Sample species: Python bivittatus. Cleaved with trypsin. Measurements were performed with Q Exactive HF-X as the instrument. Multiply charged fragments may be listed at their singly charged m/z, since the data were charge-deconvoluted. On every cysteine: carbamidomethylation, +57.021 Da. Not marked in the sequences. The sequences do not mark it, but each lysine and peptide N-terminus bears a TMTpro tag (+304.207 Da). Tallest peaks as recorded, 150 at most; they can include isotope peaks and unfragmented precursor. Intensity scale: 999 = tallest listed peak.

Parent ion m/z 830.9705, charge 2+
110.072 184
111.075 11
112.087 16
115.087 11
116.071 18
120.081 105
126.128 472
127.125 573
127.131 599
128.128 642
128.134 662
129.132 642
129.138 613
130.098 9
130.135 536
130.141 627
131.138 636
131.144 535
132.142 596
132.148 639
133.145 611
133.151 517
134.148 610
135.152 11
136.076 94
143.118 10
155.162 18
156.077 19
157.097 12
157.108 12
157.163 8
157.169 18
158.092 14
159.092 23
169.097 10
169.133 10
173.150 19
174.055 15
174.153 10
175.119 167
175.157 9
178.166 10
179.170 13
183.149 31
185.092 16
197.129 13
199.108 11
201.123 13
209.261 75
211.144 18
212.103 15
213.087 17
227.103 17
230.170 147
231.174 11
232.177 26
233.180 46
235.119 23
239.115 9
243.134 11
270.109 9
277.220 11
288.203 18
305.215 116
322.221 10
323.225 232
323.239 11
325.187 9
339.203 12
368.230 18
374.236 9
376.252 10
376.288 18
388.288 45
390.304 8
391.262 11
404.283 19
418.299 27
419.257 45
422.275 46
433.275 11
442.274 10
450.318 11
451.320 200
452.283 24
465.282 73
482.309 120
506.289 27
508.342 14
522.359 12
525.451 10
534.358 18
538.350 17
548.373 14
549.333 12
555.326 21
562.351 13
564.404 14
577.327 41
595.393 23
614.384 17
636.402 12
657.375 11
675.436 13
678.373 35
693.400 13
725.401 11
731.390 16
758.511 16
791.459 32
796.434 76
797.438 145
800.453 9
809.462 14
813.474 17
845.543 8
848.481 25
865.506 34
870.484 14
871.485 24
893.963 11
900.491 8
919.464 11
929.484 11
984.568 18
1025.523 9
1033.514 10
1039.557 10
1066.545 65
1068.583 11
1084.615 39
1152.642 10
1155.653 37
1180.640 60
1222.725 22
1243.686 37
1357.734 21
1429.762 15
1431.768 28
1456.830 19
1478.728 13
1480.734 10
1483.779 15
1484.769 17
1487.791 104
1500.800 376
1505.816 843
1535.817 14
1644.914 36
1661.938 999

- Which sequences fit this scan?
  {"NSATLGW(+31.99)LPPLR": "good"}

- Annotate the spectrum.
  112.087  imm. R-NH3
126.128  reporter
127.125  reporter
127.131  reporter
128.128  reporter
128.134  reporter
129.132  reporter
129.138  reporter
130.135  reporter
130.141  reporter
131.138  reporter
131.144  reporter
132.142  reporter
132.148  reporter
133.145  reporter
133.151  reporter
134.148  reporter
135.152  reporter
157.108  y1-H2O+
158.092  y1-NH3+
159.092  imm. W
175.119  y1+
288.203  y2+
305.215  whole tag
368.230  y3-NH3+
391.262  a1+
419.257  b1+
465.282  y4-NH3+
482.309  y4+
506.289  b2+
549.333  a3+
577.327  b3+
595.393  y5+
678.373  b4+
791.459  b5+
796.434  y6-NH3+
848.481  b6+
870.484  y7+
1066.545  b7+
1084.615  y9+
1155.653  y10+

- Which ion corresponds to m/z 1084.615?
  That peak, m/z 1084.615, is y9+: the last 9 residues (TLGWLPPLR), charge 1+.